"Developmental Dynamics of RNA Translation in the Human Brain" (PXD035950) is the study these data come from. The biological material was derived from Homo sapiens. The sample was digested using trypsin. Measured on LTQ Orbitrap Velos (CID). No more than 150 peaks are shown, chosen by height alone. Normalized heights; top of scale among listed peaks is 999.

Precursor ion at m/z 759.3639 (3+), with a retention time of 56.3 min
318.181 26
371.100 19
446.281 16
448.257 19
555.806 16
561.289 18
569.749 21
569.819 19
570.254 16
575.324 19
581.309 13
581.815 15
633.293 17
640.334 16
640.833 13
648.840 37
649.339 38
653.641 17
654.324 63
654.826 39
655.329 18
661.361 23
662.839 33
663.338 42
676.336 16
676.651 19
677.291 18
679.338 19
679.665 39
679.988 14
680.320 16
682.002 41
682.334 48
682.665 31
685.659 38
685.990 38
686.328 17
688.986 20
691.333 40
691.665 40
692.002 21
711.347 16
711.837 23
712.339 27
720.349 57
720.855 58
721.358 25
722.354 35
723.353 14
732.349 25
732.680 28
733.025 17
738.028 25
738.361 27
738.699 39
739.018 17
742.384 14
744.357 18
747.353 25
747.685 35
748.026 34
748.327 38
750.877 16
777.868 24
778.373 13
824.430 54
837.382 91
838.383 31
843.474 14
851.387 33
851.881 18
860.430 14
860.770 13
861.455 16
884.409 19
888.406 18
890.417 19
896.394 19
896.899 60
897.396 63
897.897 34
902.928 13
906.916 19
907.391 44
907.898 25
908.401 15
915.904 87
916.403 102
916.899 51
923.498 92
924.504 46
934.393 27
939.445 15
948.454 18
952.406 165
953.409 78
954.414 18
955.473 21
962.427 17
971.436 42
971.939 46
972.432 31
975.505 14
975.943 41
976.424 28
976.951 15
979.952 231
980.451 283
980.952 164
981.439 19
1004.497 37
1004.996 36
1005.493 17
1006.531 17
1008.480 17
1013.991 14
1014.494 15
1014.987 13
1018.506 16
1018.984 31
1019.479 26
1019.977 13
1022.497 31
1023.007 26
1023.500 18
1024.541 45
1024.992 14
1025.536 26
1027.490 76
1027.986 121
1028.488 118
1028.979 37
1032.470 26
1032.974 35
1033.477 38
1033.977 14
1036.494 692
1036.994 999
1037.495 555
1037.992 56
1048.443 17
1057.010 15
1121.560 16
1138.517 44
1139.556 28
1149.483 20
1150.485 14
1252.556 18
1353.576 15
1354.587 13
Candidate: YPIEHGIITNWDDM[Oxidation]EKIW
Match confidence: 99%
Lower-ranked matches: none found
Modifications: oxidation on M14 | Theoretical neutral mass: 2275.0620 Da | Mass error: +3.5 ppm | Specificity: one end was not made by the enzyme
Identified fragments: 318.181 = y2, 446.281 = y3, 575.324 = y4, 722.354 = y5, 837.382 = y6, 952.406 = y7, 569.749 = y8^2+, 1353.576 = y10, 677.291 = y10^2+, 1008.480 = y16^2+, 1057.010 = y17^2+, 923.498 = b8, 1024.541 = b9, 662.839 = b11^2+, 720.349 = b12^2+, 777.868 = b13^2+, 851.387 = b14^2+, 915.904 = b15^2+, 979.952 = b16^2+, 1036.494 = b17^2+, 888.406 = y7-64, 934.393 = y7-18, 1006.531 = b9-18, 1121.560 = b10-17, 561.289 = b10-17^2+, 654.324 = b11-17^2+, 711.347 = b12-18^2+, 711.837 = b12-17^2+, 907.391 = b15-17^2+, 971.436 = b16-17^2+, 1027.490 = b17-18^2+, 1027.986 = b17-17^2+, 738.028 = precursor-64^3+, 570.254 = y8^2+ M+1, 654.826 = b11-17^2+ M+1, 655.329 = b11-17^2+ M+2, 663.338 = b11^2+ M+1, 712.339 = b12-17^2+ M+1, 720.855 = b12^2+ M+1, 721.358 = b12^2+ M+2, 723.353 = y5 M+1, 738.361 = precursor-64^3+ M+1, 738.699 = precursor-64^3+ M+2, 778.373 = b13^2+ M+1, 838.383 = y6 M+1, 907.898 = b15-17^2+ M+1, 908.401 = b15-17^2+ M+2, 916.403 = b15^2+ M+1, 916.899 = b15^2+ M+2, 924.504 = b8 M+1, 953.409 = y7 M+1, 954.414 = y7 M+2, 971.939 = b16-17^2+ M+1, 972.432 = b16-17^2+ M+2, 980.451 = b16^2+ M+1, 980.952 = b16^2+ M+2, 1025.536 = b9 M+1, 1028.488 = b17-17^2+ M+1, 1036.994 = b17^2+ M+1, 1037.495 = b17^2+ M+2, 1037.992 = b17^2+ M+3, 1354.587 = y10 M+1